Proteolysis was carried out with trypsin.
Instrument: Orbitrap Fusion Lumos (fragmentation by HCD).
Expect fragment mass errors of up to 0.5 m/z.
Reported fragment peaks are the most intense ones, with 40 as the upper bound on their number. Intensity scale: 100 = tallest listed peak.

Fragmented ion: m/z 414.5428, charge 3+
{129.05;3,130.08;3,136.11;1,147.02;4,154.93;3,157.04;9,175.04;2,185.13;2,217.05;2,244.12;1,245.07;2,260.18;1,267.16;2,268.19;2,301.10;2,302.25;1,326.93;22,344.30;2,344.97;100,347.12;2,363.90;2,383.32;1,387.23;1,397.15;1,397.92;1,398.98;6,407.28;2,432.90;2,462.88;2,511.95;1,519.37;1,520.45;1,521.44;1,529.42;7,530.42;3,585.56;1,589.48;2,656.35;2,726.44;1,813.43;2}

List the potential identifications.
#1 ALDESHNQSLK | near certain

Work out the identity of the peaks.
y1 (147.02); y5 (589.48); y7^2 (407.28); y9^2 (529.42); b6^2 (326.93); y1-H2O (129.05); a2 (157.04)

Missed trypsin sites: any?
No, none.

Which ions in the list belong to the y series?
y1, y5, y7 and y9.

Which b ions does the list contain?
b6.

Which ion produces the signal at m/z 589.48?
You are looking at y5 at m/z 589.48, which corresponds to the last 5 residues (NQSLK), charge 1+.